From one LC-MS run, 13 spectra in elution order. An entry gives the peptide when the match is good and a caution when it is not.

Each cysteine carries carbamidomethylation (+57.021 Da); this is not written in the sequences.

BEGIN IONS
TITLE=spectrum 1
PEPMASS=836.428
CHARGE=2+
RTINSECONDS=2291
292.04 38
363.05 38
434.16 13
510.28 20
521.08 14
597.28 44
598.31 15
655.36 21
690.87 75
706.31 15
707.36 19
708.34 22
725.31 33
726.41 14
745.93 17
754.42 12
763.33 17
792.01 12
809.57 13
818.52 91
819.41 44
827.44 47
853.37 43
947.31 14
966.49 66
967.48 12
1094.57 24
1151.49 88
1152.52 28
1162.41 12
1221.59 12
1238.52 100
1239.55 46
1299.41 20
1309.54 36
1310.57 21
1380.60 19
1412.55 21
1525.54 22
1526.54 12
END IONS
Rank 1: M[+31.9898]QAASGQLQQSHLLK 0.90
Fragment matches: 292.04 b2 | 363.05 b3 | 434.16 b4 | 510.28 y4 | 521.08 b5 | 597.28 y5 | 598.31 y5 iso1 | 655.36 y12(2+) | 690.87 y13(2+) | 706.31 b7 | 707.36 y6-H2O | 708.34 y6-NH3 | 725.31 y6 | 726.41 y6 iso1 | 745.93 y14-H2O(2+) | 763.33 b14(2+) | 827.44 p-H2O(2+) | 853.37 y7 | 947.31 b9 | 966.49 y8 | 967.48 y8 iso1 | 1094.57 y9 | 1151.49 y10 | 1152.52 y10 iso1 | 1162.41 b11 | 1221.59 y11-NH3 | 1238.52 y11 | 1239.55 y11 iso1 | 1299.41 b12 | 1309.54 y12 | 1310.57 y12 iso1 | 1380.60 y13 | 1412.55 b13 | 1525.54 b14 | 1526.54 b14 iso1

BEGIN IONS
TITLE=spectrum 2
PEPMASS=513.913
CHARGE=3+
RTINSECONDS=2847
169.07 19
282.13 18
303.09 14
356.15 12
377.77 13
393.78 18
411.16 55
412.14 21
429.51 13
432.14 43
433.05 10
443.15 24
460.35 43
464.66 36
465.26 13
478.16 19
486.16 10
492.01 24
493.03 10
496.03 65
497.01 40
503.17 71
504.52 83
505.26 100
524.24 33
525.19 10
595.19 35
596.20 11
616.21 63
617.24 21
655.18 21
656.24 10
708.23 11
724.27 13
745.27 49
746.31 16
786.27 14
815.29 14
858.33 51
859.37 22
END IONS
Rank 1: no reliable match

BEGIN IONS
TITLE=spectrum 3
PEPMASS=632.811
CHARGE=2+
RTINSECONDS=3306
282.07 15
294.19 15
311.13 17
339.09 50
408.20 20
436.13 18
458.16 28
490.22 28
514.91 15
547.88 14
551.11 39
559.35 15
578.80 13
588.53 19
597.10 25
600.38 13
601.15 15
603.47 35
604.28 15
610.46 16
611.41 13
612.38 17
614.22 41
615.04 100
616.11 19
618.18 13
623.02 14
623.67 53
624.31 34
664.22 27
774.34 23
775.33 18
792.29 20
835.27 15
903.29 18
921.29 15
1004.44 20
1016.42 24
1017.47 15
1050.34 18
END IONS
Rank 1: LTQ[+0.9840]EQLDNFR 0.99
Fragment matches: 436.13 y3 | 551.11 y4 | 601.15 b5 | 623.67 p-H2O(2+) | 664.22 y5 | 792.29 y6 | 903.29 y7-H2O | 921.29 y7 | 1050.34 y8

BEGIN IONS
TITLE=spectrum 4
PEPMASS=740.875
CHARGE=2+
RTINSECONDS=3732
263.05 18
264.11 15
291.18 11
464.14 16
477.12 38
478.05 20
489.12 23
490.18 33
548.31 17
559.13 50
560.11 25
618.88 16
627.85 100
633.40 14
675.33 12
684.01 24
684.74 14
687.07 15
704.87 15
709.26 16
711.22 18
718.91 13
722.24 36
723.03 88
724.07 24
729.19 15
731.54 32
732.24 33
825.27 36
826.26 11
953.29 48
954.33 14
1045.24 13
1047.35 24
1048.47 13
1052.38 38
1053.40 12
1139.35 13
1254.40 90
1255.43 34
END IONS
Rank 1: LIN[+0.9840]SVQNYAWGSK 0.90
Fragment matches: 291.18 y3 | 477.12 y4 | 548.31 y5 | 618.88 y11-H2O(2+) | 627.85 y11(2+) | 675.33 y12-H2O(2+) | 684.74 y12(2+) | 711.22 y6 | 732.24 p-H2O(2+) | 825.27 y7 | 826.26 y7 iso1 | 953.29 y8 | 954.33 y8 iso1 | 1052.38 y9 | 1053.40 y9 iso1 | 1139.35 y10 | 1254.40 y11 | 1255.43 y11 iso1

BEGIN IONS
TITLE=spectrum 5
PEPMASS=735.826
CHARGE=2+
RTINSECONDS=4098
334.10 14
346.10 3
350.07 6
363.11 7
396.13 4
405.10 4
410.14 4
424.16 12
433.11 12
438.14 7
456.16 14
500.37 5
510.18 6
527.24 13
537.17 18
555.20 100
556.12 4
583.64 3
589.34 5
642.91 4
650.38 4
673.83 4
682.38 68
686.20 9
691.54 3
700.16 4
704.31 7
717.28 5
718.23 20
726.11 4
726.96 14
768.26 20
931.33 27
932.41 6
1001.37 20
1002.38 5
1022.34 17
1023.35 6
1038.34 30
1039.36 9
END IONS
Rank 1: DAM[+15.9949]VPMGGLLCM[+31.9898]K 0.65 / DAM[+15.9949]VPM[+31.9898]GGLLCMK 0.20
The peaks do not settle the modification site.
Fragment matches (first sequence): 334.10 b3 | 405.10 a4 | 433.11 b4 | 700.16 b7-H2O | 718.23 b7 | 726.96 p-H2O(2+) | 1001.37 b10 | 1002.38 b10 iso1 | 1038.34 y9 | 1039.36 y9 iso1

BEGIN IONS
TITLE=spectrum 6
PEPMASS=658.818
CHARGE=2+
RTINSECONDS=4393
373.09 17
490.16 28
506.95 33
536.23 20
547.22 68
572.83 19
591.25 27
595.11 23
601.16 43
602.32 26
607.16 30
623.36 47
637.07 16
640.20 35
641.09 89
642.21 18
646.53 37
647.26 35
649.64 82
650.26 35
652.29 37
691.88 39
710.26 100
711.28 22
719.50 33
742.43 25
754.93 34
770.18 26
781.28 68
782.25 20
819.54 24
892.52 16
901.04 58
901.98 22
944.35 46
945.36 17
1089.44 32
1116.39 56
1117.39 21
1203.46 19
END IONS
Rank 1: ISGDYAYGW[+15.9949]LR 0.70
Fragment matches: 373.09 b4 | 490.16 y3 | 536.23 b5 | 547.22 y4 | 607.16 b6 | 649.64 p-H2O(2+) | 710.26 y5 | 711.28 y5 iso1 | 770.18 b7 | 781.28 y6 | 782.25 y6 iso1 | 944.35 y7 | 945.36 y7 iso1 | 1116.39 y9 | 1117.39 y9 iso1 | 1203.46 y10

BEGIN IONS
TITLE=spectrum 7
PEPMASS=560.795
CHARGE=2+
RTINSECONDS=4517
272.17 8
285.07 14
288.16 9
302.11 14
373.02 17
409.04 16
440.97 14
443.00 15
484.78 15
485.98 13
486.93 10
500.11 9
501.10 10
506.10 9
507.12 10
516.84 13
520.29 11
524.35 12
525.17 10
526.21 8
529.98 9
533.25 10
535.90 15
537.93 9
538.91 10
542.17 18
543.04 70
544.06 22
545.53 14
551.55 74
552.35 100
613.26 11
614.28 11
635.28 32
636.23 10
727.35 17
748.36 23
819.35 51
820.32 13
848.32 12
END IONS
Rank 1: WN[+0.9840]AIM[+15.9949]TVLR 0.95
Fragment matches: 285.07 b2-NH3 | 288.16 y2 | 302.11 b2 | 373.02 b3 | 551.55 p-H2O(2+) | 635.28 y5 | 636.23 y5 iso1 | 748.36 y6 | 819.35 y7 | 820.32 y7 iso1

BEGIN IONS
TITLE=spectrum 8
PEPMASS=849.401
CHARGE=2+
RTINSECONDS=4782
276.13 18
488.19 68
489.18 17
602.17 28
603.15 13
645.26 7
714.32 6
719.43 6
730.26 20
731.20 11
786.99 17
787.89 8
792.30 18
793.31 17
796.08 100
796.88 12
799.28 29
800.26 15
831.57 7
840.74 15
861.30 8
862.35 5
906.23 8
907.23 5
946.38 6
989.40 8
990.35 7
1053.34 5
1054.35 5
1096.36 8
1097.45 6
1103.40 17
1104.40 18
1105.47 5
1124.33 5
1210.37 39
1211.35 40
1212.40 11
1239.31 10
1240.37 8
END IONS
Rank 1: no reliable match

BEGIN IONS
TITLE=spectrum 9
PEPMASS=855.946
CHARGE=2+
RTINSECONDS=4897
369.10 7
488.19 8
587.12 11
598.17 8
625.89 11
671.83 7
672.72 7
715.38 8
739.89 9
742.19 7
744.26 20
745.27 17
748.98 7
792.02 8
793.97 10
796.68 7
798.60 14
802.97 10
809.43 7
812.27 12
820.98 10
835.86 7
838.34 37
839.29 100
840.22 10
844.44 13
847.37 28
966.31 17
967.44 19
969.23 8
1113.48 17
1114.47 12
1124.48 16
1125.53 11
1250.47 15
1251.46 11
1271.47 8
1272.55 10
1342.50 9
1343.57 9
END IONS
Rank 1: [+26.0157]-NDIAM[+15.9949]GPLINAAALER 0.35
Fragment matches: 369.10 b3 | 488.19 y4 | 587.12 b5 | 671.83 y13(2+) | 744.26 y7 | 967.44 b9 | 1124.48 y11 | 1125.53 y11 iso1 | 1271.47 y12 | 1342.50 y13 | 1343.57 y13 iso1

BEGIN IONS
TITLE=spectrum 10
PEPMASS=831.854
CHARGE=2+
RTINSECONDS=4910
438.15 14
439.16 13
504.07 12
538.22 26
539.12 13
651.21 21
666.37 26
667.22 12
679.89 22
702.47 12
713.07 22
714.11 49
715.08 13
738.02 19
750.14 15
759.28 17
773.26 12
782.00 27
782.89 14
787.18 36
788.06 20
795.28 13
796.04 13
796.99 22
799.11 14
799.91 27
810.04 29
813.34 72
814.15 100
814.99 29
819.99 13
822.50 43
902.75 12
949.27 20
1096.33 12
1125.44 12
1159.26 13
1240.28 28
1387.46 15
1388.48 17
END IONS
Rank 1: M[+15.9949]QFGSGWW[+15.9949]FNDQK 0.55 / M[+15.9949]QFGSGW[+15.9949]WFNDQK 0.15
The peaks do not settle the modification site.
Fragment matches (first sequence): 504.07 y4 | 651.21 y5 | 810.04 b7 | 822.50 p-H2O(2+) | 1096.33 y8 | 1159.26 b9 | 1240.28 y10 | 1387.46 y11 | 1388.48 b11

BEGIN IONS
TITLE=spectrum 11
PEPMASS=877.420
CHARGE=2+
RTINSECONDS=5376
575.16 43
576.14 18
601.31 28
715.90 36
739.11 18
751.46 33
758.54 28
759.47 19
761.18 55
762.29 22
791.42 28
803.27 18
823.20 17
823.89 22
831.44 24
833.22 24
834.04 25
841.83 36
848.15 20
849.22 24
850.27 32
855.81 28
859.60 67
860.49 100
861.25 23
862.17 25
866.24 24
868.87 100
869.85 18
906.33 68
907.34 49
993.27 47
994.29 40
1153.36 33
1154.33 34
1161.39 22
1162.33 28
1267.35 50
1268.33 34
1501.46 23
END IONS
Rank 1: [+26.0157]-LLAYNCSPSFNWQK 0.80
Fragment matches: 575.16 y4 | 576.14 y4 iso1 | 601.31 b5 | 715.90 y11(2+) | 751.46 y12(2+) | 761.18 b6 | 762.29 b6 iso1 | 848.15 b7 | 906.33 y7 | 907.34 y7 iso1 | 993.27 y8 | 1153.36 y9 | 1161.39 b10-H2O | 1162.33 b10-NH3 | 1267.35 y10 | 1268.33 y10 iso1 | 1501.46 y12

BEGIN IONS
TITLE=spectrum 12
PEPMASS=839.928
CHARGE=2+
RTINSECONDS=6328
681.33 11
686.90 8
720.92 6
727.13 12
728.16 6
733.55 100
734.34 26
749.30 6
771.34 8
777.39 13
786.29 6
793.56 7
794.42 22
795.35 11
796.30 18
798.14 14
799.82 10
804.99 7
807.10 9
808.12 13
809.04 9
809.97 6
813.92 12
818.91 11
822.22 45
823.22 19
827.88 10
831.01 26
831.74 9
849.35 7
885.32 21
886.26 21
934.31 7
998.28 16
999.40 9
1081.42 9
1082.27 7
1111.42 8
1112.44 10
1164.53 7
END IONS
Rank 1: VNPGSIILSAEM[+15.9949]M[+31.9898]LR 0.85
Fragment matches: 681.33 b7 | 727.13 y5 | 728.16 y5 iso1 | 733.55 y13(2+) | 777.39 b8-NH3 | 794.42 b8 | 795.35 b8 iso1 | 798.14 y6 | 831.01 p-H2O(2+) | 885.32 y7 | 934.31 b10-H2O | 998.28 y8 | 999.40 y8 iso1 | 1081.42 b11 | 1082.27 b11 iso1 | 1111.42 y9

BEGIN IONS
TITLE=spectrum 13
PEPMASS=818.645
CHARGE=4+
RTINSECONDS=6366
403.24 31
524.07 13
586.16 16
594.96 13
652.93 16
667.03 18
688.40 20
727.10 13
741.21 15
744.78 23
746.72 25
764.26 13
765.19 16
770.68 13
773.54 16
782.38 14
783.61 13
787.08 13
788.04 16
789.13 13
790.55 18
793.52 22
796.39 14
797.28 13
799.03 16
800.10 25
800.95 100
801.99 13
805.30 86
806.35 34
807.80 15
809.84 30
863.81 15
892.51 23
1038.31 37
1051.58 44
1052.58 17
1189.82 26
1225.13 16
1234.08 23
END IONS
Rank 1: EFAEATGIDSLAVAIGTAHGM[+31.9898]YASAPALDFSR 0.35
Fragment matches: 403.24 y7(2+) | 524.07 y4 | 688.40 b7-H2O or b14(2+) | 773.54 b16(2+) | 805.30 y7 | 806.35 y7 iso1 | 863.81 y16(2+) | 892.51 y17(2+) | 1038.31 b21(2+) | 1189.82 b24-H2O(2+) | 1225.13 b25-H2O(2+) | 1234.08 b25(2+)

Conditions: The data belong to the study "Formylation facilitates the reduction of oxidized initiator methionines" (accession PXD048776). Species: Escherichia coli. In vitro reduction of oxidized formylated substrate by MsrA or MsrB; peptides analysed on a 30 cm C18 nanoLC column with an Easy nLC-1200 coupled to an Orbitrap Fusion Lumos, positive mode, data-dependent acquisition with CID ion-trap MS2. Sample details: method: C18 nanoLC, Orbitrap Fusion Lumos, positive mode, DDA CID. Protease used: trypsin. Acquired with CID fragmentation. The fragment scans are low resolution (about ±0.5 m/z).